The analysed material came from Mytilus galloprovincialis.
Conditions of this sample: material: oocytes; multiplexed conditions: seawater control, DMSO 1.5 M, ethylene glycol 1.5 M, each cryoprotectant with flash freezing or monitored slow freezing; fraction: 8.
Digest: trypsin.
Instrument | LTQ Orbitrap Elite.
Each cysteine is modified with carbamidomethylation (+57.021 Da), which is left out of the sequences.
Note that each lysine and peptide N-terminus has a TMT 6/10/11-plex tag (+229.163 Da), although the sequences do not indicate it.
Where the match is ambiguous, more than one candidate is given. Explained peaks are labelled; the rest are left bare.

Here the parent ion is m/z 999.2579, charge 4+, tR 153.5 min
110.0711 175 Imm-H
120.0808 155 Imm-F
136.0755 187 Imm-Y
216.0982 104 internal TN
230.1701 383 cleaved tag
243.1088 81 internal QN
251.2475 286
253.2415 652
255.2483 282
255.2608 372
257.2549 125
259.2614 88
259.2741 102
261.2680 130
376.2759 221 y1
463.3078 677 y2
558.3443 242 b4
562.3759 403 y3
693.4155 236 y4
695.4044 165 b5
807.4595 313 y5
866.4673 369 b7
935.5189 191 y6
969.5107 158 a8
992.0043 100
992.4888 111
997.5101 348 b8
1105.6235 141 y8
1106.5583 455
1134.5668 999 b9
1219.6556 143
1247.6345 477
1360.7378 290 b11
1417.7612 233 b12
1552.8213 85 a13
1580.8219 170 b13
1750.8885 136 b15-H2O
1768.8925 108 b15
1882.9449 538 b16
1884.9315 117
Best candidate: SGAIHGNMHILGYSTNVMEVGFNTEGLQNMVSK
Est. probability: 99%
Chemical formula: C167[13C]8H279N45[15N]2O53S3
Bonds covered: 17 of 32
Protein: Vitellogenin (MGAL_10B083961, A0A8B6F3S5)
Position in protein: 752-784
Order taken from the database: S1-I4, G6-N7, S14-T15, V17-E25, G26-L27